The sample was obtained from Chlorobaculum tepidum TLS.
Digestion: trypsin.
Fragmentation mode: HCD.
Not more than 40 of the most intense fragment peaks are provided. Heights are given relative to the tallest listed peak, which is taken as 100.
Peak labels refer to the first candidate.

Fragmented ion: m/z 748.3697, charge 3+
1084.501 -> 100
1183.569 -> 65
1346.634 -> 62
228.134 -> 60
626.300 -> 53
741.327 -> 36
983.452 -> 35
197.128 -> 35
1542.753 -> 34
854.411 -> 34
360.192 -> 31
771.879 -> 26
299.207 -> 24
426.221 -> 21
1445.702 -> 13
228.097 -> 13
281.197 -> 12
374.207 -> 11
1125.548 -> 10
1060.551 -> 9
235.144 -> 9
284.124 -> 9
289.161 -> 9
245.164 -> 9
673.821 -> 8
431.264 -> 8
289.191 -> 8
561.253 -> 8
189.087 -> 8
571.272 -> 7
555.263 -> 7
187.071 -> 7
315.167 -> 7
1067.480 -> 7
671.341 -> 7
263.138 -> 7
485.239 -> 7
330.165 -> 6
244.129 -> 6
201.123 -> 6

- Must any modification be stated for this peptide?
  No.

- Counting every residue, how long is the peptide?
  It has 21 residues.

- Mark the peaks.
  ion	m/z
y2	289.161
y3	426.221
y4	555.263
y5	626.300
y6	741.327
y7	854.411
y8	983.452
y9	1084.501
y10	1183.569
y11	1346.634
y11(2+)	673.821
y12	1445.702
y13	1542.753
y13(2+)	771.879
b3	228.134
y9-NH3	1067.480
int(GE)	187.071
int(ST)	189.087
int(PV)	197.128
int(VT)	201.123
int(VY-CO)	235.144
int(GVS)	244.129
int(VY)	263.138
int(GEP)	284.124
int(VTE)	330.165
int(PVY)	360.192

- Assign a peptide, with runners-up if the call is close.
  1) GLGVSTGEPVYVTEIDAEHNR [99%]

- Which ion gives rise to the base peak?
  Ion: y9. m/z: 1084.501. Corresponds to the last 9 residues (TEIDAEHNR), charge 1+.

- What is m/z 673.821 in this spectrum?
  The annotation at m/z 673.821 is y11(2+), which stands for the last 11 residues (YVTEIDAEHNR), charge 2+.

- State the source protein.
  tRNA-specific 2-thiouridylase MnmA (mnmA, Q8KBD3), residues 245 to 265.

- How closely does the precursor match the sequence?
  The calculated m/z equals 748.3695; accordingly, the error equals +0.3 ppm.